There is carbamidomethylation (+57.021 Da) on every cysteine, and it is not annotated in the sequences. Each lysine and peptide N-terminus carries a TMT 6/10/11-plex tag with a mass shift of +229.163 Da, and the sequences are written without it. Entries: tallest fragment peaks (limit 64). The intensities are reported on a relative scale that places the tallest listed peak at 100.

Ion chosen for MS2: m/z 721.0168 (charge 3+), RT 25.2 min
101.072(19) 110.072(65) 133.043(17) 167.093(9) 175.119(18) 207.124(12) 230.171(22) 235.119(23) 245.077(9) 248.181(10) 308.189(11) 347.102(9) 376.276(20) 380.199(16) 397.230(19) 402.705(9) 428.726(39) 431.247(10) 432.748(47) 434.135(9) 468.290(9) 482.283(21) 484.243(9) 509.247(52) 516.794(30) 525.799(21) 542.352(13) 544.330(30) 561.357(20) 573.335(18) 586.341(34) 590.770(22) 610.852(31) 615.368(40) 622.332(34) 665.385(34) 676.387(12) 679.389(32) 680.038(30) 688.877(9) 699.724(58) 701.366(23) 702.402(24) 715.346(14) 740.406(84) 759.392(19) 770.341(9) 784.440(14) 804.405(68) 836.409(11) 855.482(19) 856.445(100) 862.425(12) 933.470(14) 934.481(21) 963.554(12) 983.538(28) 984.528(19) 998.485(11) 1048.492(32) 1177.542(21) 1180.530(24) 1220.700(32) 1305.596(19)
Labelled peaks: 101.07 = immonium Q, 110.07 = immonium H, 133.04 = immonium C(cam), 175.12 = y1, 230.17 = tag ion, 347.10 = CAD internal, 380.20 = y6^2+, 428.73 = y7^2+, 431.25 = b2, 434.14 = SCAD internal, 484.24 = y8-NH3^2+, 509.25 = y4, 544.33 = b3, 615.37 = b4, 622.33 = y5, 702.40 = b5, 715.35 = p-NH3^3+, 759.39 = y6, 856.45 = y7, 862.43 = b6, 933.47 = b7, 1048.49 = b8, 1177.54 = b9, 1305.60 = b10
Candidate peptides:
1. NSIASCADEQPHIGNYR - firm, 99%
Mods: only the fixed ones; Elemental formula: C87[13C]4H142N27[15N]O31S; Calculated monoisotopic mass: 2160.0221 Da; Mass error: +3.0 ppm; Bonds covered: 13 of 16; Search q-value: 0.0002; Source protein: MAP/microtubule affinity-regulating kinase 3 (Mark3, Q8VHF0); Protein positions: 41-57; Taxon: Rattus norvegicus; Precursor neutral mass: 2160.029 Da; Order taken from the database: N1-S2, G14-Y16
Likely also present: VNVHGGAVSLGHPIGM(ox)SGAR, charge 3, m/z 721.06; its peaks: 542.35 = b3, 804.41 = y8, 963.55 = b8, 998.49 = y10, 1220.70 = b11

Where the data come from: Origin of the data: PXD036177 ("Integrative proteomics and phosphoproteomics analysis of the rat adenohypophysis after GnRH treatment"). The sample material stems from Rattus norvegicus. Conditions of this sample: material: adenohypophysis; multiplexed conditions: negative control and GnRH (gonadorelin) treated. The protease used was trypsin. Data were collected with HCD fragmentation on Q Exactive HF.